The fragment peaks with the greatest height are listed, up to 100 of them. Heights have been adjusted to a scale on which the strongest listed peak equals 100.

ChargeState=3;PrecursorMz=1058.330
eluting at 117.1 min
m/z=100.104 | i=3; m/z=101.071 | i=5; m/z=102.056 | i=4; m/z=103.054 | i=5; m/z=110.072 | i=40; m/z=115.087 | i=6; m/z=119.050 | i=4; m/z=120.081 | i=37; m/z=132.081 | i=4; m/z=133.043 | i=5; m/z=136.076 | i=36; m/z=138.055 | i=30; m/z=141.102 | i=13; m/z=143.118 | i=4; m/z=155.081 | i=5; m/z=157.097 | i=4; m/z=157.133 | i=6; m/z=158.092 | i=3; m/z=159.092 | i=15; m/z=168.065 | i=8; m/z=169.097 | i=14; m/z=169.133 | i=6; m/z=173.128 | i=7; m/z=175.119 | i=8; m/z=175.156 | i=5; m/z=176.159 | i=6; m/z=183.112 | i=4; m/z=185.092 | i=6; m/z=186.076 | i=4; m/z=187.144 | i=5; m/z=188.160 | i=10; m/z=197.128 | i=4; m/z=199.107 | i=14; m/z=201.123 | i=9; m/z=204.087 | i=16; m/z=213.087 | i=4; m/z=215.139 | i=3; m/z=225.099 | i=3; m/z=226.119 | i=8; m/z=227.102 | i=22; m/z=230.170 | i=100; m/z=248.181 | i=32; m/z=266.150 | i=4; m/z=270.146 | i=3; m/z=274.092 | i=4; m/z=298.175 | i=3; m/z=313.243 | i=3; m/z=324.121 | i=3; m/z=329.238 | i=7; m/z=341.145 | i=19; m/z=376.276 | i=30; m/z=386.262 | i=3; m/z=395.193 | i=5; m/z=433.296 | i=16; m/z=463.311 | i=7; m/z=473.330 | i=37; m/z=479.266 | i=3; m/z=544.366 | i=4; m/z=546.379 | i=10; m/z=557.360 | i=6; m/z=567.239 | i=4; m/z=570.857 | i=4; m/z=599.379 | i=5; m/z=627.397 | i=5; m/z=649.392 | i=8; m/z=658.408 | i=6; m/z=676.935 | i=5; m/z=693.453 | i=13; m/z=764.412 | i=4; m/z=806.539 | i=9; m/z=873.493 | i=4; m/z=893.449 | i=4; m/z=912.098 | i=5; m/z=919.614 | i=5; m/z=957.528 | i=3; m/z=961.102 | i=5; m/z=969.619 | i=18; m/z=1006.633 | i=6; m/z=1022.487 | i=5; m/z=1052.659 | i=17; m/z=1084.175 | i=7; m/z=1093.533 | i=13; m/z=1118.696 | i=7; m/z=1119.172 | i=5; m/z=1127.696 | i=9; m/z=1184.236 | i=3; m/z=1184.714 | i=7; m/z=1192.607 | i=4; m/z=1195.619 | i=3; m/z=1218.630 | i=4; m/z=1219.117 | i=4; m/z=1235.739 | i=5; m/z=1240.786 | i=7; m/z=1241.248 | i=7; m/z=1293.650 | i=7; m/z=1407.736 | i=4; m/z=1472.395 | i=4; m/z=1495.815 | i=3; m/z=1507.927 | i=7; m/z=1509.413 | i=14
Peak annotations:
m/z 230.170: whole tag
m/z 120.081: imm. F
m/z 376.276: y1
m/z 969.619: b13^2
m/z 1052.659: y15^2
m/z 433.296: y2
m/z 693.453: y4
m/z 546.379: y3
m/z 806.539: y5
m/z 1127.696: b16^2
m/z 1084.175: b15^2
m/z 329.238: b1
m/z 1240.786: b18^2
m/z 1118.696: b16-H2O^2
m/z 1006.633: y7
m/z 1235.739: y9
m/z 101.071: imm. Q
m/z 919.614: y6
m/z 961.102: b13-NH3^2
m/z 912.098: b12^2
m/z 627.397: b9^2
m/z 676.935: b10^2
m/z 599.379: b3
m/z 1119.172: b16-NH3^2
m/z 570.857: b8^2
m/z 1184.236: b17^2
Possible identities:
  [TMT6plex]-VNRPFLIAIVLK[TMT6plex]DTQSIIFLGK[TMT6plex] (almost certain)
Modifications: a TMT 6/10/11-plex tag on the N-terminus, a TMT 6/10/11-plex tag on K12 and a TMT 6/10/11-plex tag on K22; Share of listed intensity explained: 36%; Bonds covered: 15 of 21; Neutral mass: 3171.968 Da; Residues whose order the peaks leave open: N2-R3, P4-I7, L11-K12, T14-Q15

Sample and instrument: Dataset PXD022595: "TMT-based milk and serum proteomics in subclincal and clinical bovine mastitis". Sample source (organism): Bos taurus. Experimental condition: material: serum. The peptides result from digestion with trypsin. Tandem mass spectra were obtained on Q Exactive.